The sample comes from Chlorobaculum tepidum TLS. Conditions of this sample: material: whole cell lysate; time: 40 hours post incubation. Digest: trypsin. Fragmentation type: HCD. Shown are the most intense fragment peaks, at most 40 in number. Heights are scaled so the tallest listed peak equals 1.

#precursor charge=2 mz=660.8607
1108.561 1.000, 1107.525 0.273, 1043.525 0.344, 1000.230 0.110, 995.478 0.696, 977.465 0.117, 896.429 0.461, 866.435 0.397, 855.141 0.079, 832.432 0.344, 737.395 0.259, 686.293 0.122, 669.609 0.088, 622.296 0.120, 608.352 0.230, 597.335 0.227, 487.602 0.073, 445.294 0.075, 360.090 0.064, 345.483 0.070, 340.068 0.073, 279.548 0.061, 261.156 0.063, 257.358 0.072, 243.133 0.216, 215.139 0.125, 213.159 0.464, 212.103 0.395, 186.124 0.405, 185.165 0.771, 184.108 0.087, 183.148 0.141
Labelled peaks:
608.352,y5
737.395,y6
866.435,y7
995.478,y8
1108.561,y9
213.159,b2
977.465,y8-H2O
185.165,a2
215.139,LE-CO internal
243.133,LE internal
Top candidate: VILEEEYAAKR 99%
Mods: none
Molecular formula: C59H97N15O19
Calculated mass: 1319.7085 Da
Explained intensity: 53%
Bond coverage: 5 of 10
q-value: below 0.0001
Neutral mass: 1319.707 Da
Residues the ladder does not order: V1-I2, Y7-R11